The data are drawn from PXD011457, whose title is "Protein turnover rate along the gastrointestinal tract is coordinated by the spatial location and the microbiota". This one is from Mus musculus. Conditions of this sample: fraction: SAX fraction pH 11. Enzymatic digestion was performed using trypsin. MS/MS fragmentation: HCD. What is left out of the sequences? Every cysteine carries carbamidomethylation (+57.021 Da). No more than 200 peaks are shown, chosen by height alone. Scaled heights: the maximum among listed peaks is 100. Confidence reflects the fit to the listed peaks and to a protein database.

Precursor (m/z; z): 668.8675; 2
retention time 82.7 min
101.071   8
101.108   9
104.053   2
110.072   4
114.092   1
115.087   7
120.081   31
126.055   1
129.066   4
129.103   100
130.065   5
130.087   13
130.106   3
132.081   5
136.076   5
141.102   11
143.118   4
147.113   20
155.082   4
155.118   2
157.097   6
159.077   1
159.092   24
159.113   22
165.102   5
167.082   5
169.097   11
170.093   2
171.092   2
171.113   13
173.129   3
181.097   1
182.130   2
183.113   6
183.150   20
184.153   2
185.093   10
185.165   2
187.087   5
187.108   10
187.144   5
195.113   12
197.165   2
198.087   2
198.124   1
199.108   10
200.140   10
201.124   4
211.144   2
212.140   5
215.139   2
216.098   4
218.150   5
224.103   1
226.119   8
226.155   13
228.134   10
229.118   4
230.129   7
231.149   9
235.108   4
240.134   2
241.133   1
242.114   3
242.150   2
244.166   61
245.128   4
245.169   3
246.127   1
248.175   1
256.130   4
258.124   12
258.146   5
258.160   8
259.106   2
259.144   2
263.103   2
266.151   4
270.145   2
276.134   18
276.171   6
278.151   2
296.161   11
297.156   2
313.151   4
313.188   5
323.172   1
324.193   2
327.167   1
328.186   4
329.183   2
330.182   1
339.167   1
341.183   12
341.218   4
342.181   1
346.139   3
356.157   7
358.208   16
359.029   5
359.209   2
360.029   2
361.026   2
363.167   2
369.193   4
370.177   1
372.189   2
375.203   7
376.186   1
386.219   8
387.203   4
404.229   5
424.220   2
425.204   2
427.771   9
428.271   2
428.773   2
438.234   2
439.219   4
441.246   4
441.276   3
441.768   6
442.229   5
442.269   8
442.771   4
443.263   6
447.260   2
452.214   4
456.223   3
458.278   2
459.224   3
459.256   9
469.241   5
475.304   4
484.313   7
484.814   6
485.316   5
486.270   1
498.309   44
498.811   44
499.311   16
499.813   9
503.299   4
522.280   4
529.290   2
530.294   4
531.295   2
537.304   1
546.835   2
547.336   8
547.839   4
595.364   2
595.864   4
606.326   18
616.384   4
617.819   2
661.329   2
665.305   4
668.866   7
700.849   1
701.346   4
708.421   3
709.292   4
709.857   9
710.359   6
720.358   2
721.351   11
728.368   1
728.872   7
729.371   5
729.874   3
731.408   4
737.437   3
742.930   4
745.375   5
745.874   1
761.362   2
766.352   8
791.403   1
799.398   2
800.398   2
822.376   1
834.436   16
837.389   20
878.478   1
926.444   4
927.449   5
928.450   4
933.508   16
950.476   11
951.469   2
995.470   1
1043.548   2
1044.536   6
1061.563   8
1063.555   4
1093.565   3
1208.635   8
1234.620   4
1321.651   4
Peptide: KFQVLDFTNPK [confident]
Modified residues: none
Explained intensity: 38%
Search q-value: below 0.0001
Species: Mus musculus
Measured neutral mass: 1335.720 Da
Peaks accounted for: 147.113 -> y1 +K; 244.166 -> y2 +P; 358.208 -> y3 +N; 459.256 -> y4 +T; 606.326 -> y5 +F; 721.351 -> y6 +D; 834.436 -> y7 +L; 933.508 -> y8 +V; 1061.563 -> y9 +Q; 1208.635 -> y10 +F; 276.171 -> b2 +KF; 404.229 -> b3 +Q; 503.299 -> b4 +V; 616.384 -> b5 +L; 731.408 -> b6 +D; 878.478 -> b7 +F; 1093.565 -> b9 +TN; 129.103 -> y1-H2O; 130.087 -> y1-NH3; 226.155 -> y2-H2O; 341.183 -> y3-NH3; 441.246 -> y4-H2O; 442.229 -> y4-NH3; 1043.548 -> y9-H2O; 1044.536 -> y9-NH3; 522.280 -> y9-H2O++; 258.160 -> b2-H2O; 259.144 -> b2-NH3; 386.219 -> b3-H2O; 387.203 -> b3-NH3; 486.270 -> b4-NH3; 101.108 -> a1; 248.175 -> a2; 475.304 -> a4; 668.866 -> p++; 313.151 -> int. TNP; 328.186 -> int. VLD; 341.218 -> int. QVL; 363.167 -> int. FTN; 375.203 -> int. FQV; 376.186 -> int. LDF; 101.071 -> imm. Q; 120.081 -> imm. F; 130.106 -> y1-H2O isotope; 245.169 -> y2 isotope; 359.209 -> y3 isotope